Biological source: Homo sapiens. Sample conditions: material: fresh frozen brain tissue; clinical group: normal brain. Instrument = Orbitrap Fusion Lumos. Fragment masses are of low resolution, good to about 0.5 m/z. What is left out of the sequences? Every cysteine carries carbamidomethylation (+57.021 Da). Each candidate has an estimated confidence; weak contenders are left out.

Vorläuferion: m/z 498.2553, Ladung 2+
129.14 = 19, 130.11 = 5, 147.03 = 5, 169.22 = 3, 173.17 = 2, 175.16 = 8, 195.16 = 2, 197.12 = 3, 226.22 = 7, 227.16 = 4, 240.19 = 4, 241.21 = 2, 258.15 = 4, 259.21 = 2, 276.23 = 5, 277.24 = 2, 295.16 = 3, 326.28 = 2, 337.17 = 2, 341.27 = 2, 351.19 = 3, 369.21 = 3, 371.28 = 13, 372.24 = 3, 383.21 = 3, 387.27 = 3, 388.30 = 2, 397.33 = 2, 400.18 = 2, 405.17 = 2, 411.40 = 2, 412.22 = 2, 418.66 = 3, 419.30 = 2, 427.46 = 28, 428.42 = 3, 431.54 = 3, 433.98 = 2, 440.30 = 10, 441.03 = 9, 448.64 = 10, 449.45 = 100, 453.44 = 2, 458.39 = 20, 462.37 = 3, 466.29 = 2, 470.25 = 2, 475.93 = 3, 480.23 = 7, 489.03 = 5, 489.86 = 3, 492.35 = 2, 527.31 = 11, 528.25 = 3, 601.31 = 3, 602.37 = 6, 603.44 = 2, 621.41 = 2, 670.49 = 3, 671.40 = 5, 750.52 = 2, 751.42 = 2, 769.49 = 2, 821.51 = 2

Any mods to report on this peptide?
No, none.

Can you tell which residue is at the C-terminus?
K (lysine).

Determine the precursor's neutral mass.
Take the m/z, subtract 1.00728, multiply what remains by 2, and you get 994.496 Da.

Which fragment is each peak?
y1-H2O 129.14 | y1 147.03 | b2-H2O 240.19 | y2 276.23 | y3-H2O 371.28 | b3-H2O 387.27 | b4 492.35

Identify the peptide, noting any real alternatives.
KEFSDLEK (prob. 0.85); or RDVS(+79.97)AVLR (prob. 0.10)

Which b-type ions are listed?
b4.